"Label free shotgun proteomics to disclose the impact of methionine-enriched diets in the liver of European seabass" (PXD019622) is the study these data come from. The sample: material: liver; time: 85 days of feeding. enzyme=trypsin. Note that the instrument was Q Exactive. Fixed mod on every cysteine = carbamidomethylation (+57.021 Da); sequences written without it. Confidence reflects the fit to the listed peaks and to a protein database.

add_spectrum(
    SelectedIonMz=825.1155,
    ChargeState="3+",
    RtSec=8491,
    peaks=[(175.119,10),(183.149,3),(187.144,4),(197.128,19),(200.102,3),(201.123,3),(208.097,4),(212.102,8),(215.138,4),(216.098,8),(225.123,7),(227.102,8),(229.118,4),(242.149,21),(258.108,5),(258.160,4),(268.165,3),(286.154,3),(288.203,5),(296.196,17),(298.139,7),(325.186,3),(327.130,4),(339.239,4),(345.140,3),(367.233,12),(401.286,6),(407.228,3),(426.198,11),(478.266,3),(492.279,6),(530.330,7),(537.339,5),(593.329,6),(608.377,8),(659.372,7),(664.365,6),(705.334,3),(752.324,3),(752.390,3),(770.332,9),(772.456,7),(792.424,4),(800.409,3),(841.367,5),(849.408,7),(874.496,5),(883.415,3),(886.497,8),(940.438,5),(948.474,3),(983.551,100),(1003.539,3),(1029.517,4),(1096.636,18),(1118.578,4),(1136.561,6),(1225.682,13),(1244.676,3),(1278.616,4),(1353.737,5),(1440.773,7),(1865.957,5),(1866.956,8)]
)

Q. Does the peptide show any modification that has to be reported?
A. None.

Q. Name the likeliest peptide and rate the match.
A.
#1 LQPVVAPEAQSQEIPNLEELLR (99%)

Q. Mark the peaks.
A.
y1	175.119
internal PV	197.128
internal AQ	200.102
internal PN	212.102
internal QS	216.098
b2-NH3	225.123
internal PE	227.102
b2	242.149
internal QE	258.108
internal VAP	268.165
y2	288.203
internal PVV	296.196
internal APE	298.139
internal QPV	325.186
internal SQE-H2O	327.130
internal SQE	345.140
internal PVVA	367.233
y3	401.286
internal PEAQ	426.198
y8++	492.279
y4	530.330
b5	537.339
internal PVVAPE	593.329
b6	608.377
y5	659.372
y6	772.456
y7	886.497
y8	983.551
y9	1096.636
y10	1225.682
y11	1353.737
y12	1440.773
y16	1865.957
y16 13C	1866.956

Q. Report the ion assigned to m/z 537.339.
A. The ion b5 accounts for m/z 537.339: the first 5 residues (LQPVV), charge 1+.

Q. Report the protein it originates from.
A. Protein phosphatase 1, regulatory subunit 13 like (ppp1r13l, A0A8C4DY29), residues 479 to 500.

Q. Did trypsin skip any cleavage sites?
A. Zero.

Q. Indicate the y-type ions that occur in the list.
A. y1, y2, y3, y4, y5, y6, y7, y8, y9, y10, y11, y12 and y16.